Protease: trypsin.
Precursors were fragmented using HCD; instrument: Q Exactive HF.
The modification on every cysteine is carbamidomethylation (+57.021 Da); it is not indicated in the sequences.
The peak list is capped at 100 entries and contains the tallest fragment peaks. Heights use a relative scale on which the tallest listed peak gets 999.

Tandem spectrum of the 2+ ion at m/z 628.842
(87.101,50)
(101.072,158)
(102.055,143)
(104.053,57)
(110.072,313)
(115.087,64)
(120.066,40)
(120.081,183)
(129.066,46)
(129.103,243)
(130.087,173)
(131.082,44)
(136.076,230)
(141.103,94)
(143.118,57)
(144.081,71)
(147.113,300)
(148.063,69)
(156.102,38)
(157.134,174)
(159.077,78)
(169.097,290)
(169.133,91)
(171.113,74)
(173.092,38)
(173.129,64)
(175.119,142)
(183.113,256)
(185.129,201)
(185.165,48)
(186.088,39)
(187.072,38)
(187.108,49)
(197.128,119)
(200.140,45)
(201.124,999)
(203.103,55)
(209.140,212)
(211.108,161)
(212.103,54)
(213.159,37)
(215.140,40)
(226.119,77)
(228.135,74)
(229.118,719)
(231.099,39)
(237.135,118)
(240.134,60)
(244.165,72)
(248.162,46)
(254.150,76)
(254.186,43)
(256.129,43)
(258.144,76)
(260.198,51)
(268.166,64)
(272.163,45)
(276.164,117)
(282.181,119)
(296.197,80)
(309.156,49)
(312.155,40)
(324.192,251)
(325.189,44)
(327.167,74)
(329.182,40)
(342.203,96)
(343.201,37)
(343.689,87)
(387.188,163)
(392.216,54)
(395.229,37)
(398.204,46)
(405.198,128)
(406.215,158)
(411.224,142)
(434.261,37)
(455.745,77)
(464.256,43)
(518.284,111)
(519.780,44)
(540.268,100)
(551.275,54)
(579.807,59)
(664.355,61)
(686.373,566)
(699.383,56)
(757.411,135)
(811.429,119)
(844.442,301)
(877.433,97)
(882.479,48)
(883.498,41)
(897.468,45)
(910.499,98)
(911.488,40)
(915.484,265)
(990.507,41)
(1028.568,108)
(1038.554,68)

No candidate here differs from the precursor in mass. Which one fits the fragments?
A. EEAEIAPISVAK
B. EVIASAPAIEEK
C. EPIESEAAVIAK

The answer is B, EVIASAPAIEEK. Per candidate, the matched b and y ions number 1 for A, 11 for B and 1 for C.

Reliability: high
Peak labels:
  147.113 y1
  405.198 y3
  518.284 y4
  686.373 y6
  343.689 y6(2+)
  757.411 y7
  844.442 y8
  915.484 y9
  1028.568 y10
  229.118 b2
  342.203 b3
  129.103 y1-H2O
  130.087 y1-NH3
  258.144 y2-H2O
  387.188 y3-H2O
  897.468 y9-H2O
  211.108 b2-H2O
  324.192 b3-H2O
  395.229 b4-H2O
  102.055 a1
  201.124 a2
  131.082 int(AS-CO)
  141.103 int(AP-CO)
  157.134 int(IA-CO)
  159.077 int(AS)
  169.097 int(AP)
  185.129 int(IA)
  185.165 int(VI-CO)
  213.159 int(VI)
  240.134 int(APA)
  254.150 int(IAS-H2O)
  256.129 int(SAP)
  272.163 int(IAS)
  282.181 int(PAI)
  327.167 int(ASAP)
  343.201 int(IASA)
  411.224 int(PAIE)
  540.268 int(PAIEE)